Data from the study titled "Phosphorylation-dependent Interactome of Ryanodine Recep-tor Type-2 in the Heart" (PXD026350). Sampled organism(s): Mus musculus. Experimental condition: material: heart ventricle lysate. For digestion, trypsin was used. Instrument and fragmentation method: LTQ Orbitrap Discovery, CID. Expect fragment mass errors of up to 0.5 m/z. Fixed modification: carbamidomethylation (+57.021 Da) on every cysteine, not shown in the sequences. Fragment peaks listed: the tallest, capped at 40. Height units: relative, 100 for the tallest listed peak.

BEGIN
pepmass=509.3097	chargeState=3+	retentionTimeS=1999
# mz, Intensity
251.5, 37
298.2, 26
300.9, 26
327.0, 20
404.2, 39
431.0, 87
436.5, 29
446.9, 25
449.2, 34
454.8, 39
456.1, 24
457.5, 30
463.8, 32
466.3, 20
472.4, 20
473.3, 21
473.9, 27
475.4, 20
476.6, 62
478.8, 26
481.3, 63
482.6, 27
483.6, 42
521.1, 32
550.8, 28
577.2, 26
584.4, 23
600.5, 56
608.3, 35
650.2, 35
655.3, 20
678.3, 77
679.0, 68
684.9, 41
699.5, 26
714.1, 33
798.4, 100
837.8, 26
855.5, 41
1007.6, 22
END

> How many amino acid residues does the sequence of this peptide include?
Length: 15 residues.

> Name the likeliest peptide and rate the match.
VAGKEVTIKVPAGTR
Match probability: 99%
Alternative assignments: -

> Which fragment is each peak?
404.2 [y(4)]; 600.5 [y(6)]; 300.9 [y(6)++]; 521.1 [y(10)++]; 650.2 [y(12)++]; 678.3 [y(13)++]; 714.1 [y(14)++]; 476.6 [y(14)+++]; 584.4 [b(6)]; 798.4 [b(8)]; 463.8 [b(9)++]; 1007.6 [b(10)-H2O]